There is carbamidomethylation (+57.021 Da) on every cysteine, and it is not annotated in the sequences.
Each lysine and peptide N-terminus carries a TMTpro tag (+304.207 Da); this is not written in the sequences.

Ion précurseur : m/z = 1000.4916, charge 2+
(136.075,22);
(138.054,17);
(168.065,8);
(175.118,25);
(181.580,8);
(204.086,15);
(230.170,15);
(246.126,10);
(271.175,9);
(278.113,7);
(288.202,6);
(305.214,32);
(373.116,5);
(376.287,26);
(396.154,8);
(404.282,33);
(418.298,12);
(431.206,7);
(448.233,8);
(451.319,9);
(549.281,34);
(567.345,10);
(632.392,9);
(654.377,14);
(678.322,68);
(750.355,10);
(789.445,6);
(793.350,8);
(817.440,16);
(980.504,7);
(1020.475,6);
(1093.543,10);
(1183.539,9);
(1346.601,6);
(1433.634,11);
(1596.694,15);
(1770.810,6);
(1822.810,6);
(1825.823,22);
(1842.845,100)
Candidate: VYSYYNLDETCIR (99%)
Modifications: only the fixed ones
Formula: C83[13C]7H135N19[15N]2O28S
Precursor error: +0.2 ppm
Intensity explained: 59%
Backbone bonds with an ion: 11 of 12
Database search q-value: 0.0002
Protein: Complement C3 (C3, Q2UVX4)
Protein's organism: Bos taurus
Precursor neutral mass: 1998.969 Da
Order not shown by the fragments: N6-L7
Marked peaks: [(136.075, "imm Y"), (175.118, "y(1)"), (271.175, "y(2)-NH3"), (278.113, "int(YN)"), (288.202, "y(2)"), (305.214, "cleaved tag"), (376.287, "a(1)"), (404.282, "b(1)"), (431.206, "y(3)-NH3"), (448.233, "y(3)"), (549.281, "y(4)"), (567.345, "b(2)"), (654.377, "b(3)"), (678.322, "y(5)"), (789.445, "a(4)"), (793.350, "y(6)"), (817.440, "b(4)"), (980.504, "b(5)"), (1020.475, "y(8)"), (1183.539, "y(9)"), (1346.601, "y(10)"), (1433.634, "y(11)"), (1596.694, "y(12)")]

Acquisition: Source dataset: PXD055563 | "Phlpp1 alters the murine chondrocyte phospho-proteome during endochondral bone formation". The specimen is from Mus musculus. Cell lysis in SDS/TEAB, S-trap trypsin digestion, TMTpro labelling, basic pH fractionation into 12 concatenated fractions; part analysed as total proteome, rest Fe-NTA phosphopeptide enriched; nanoLC C18 120 min gradient, Orbitrap Eclipse DDA. Sample conditions: material: chondrocytes; extract: total protein (unenriched); fraction: 03. Protein digestion was performed with trypsin.